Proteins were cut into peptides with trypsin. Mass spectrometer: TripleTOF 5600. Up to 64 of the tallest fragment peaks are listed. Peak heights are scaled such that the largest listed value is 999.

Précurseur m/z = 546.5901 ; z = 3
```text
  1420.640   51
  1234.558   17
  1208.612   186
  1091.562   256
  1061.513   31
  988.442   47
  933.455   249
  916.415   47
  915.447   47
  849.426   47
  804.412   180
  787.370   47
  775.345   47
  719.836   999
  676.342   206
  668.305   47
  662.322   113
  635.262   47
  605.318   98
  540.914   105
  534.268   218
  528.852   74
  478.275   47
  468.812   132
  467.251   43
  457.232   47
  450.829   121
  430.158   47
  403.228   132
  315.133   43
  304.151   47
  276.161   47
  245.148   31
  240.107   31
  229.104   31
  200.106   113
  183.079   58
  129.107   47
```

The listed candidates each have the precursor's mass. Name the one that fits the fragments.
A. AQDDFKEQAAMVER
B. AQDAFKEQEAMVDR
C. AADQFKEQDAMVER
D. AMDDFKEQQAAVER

AQDDFKEQAAMVER, choice A.

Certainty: 0.99
Peak labels: b(2)-NH3 183.079, b(2) 200.106, b(3) 315.133, y(3) 403.228, b(4) 430.158, y(4) 534.268, p-NH3^3 540.914, y(5) 605.318, y(11)^2 662.322, y(6) 676.342, y(12)^2 719.836, y(13)-NH3^2 775.345, y(7)-NH3 787.370, y(7) 804.412, y(8)-H2O 915.447, y(8)-NH3 916.415, y(8) 933.455, y(10) 1208.612, y(12)-H2O 1420.640